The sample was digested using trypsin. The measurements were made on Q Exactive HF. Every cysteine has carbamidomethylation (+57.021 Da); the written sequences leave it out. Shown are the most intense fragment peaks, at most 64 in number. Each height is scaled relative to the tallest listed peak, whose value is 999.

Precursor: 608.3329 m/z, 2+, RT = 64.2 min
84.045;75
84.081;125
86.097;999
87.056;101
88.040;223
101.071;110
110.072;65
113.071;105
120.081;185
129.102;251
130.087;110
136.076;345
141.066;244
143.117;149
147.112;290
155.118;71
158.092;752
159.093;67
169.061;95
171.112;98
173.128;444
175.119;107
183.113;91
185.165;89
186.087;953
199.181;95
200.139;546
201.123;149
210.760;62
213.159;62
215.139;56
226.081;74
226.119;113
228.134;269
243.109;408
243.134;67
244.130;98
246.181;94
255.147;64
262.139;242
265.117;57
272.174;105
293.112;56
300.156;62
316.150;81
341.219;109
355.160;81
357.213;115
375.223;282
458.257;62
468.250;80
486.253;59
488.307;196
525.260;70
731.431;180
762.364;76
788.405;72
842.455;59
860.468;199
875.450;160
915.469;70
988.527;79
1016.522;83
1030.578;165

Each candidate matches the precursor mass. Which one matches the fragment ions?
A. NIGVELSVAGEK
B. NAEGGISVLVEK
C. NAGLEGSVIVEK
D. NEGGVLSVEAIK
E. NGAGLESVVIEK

Best fit: C
b and y ions matched to peaks: 3 for A, 5 for B, 8 for C, 1 for D and 3 for E.

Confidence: confident, 98%
Fragment matches: 84.045 -> immonium E-H2O, 84.081 -> immonium K-NH3, 86.097 -> immonium L/I, 87.056 -> a1, 129.102 -> y1-H2O, 130.087 -> y1-NH3, 143.117 -> int(GL-CO), 147.112 -> y1, 158.092 -> a2, 159.093 -> a2 M+1, 169.061 -> b2-NH3, 171.112 -> int(GL), 185.165 -> int(VI-CO), 186.087 -> b2, 213.159 -> int(VI), 215.139 -> int(LE-CO), 226.081 -> b3-NH3, 226.119 -> int(GSV-H2O), 243.109 -> b3, 243.134 -> int(LE), 244.130 -> int(GSV), 300.156 -> int(GLE), 357.213 -> y3-H2O, 375.223 -> y3, 488.307 -> y4, 731.431 -> y7, 842.455 -> y8-H2O, 860.468 -> y8, 1030.578 -> y10